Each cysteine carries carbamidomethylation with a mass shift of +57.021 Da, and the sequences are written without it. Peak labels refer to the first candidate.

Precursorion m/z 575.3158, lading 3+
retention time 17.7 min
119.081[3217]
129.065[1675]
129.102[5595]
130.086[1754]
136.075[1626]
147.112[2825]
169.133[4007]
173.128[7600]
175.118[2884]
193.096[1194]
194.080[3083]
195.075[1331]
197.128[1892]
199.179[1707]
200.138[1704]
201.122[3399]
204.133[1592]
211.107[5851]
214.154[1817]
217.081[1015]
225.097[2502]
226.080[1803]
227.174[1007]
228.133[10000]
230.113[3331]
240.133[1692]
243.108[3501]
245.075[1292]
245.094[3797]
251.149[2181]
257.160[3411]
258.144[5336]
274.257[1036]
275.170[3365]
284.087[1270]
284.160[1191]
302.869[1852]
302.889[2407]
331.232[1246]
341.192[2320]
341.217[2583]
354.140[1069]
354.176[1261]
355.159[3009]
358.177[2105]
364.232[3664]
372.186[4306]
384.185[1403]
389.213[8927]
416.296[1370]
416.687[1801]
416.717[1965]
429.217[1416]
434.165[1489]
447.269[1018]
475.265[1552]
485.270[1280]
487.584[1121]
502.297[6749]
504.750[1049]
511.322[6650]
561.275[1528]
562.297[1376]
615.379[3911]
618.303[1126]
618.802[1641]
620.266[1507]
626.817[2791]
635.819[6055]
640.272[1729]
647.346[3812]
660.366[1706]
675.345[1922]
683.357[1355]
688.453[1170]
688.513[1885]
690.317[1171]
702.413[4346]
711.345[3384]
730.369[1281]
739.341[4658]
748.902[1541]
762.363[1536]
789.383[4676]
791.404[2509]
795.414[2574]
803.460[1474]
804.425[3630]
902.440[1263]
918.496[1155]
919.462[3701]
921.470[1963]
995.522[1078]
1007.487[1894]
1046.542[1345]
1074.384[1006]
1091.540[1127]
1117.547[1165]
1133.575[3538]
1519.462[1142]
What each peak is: 147.112 -> y1 +K; 275.170 -> y2 +Q; 389.213 -> y3 +N; 502.297 -> y4 +I; 615.379 -> y5 +L; 702.413 -> y6 +S; 803.460 -> y7 +T; 1046.542 -> y9 +QN(deam); 1133.575 -> y10 +S; 635.819 -> y11^2 +H; 748.902 -> y13^2 +LL; 228.133 -> b2 +VQ; 341.217 -> b3 +L; 921.470 -> b8; 129.102 -> y1-H2O; 130.086 -> y1-NH3; 257.160 -> y2-H2O; 258.144 -> y2-NH3; 372.186 -> y3-NH3; 485.270 -> y4-NH3; 626.817 -> y11-H2O^2; 683.357 -> y12-H2O^2; 804.425 -> y14-NH3^2; 211.107 -> b2-NH3; 1091.540 -> b10-H2O; 200.138 -> a2; 364.232 -> LLH internal
Peptide call: VQLLHSQN(deam)TSLINQK [0.80]; else VQLLHSQ(deam)NTSLINQK [0.20]
These differ only in where the modification sits.
Precursor neutral mass: 1722.926 Da

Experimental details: The analysed material came from Mus musculus. Experimental condition: genotype: wild type; treatment: anti-MCCA antibody pull-down. Enzyme: trypsin. Note that the data were acquired on Q Exactive with HCD fragmentation.